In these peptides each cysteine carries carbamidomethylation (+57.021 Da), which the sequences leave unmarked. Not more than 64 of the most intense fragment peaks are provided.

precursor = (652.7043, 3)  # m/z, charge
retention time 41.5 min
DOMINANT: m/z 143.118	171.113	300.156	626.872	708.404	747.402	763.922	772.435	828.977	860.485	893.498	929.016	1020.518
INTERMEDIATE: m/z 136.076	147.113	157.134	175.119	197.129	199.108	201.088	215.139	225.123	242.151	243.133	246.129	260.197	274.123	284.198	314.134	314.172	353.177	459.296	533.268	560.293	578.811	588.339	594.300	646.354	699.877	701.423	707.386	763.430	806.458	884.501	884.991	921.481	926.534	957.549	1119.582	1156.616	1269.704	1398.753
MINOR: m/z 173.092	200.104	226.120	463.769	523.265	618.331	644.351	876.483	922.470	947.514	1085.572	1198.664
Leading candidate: not identified

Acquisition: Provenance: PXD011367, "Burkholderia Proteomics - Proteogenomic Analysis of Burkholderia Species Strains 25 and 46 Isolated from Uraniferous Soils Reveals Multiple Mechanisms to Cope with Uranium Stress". Origin (species): Burkholderia sp. H5.7(2011). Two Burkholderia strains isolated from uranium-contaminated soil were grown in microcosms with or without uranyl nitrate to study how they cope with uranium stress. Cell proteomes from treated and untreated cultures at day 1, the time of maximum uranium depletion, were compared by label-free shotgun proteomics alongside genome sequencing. Digestion enzyme: trypsin. Acquisition was done on Q Exactive.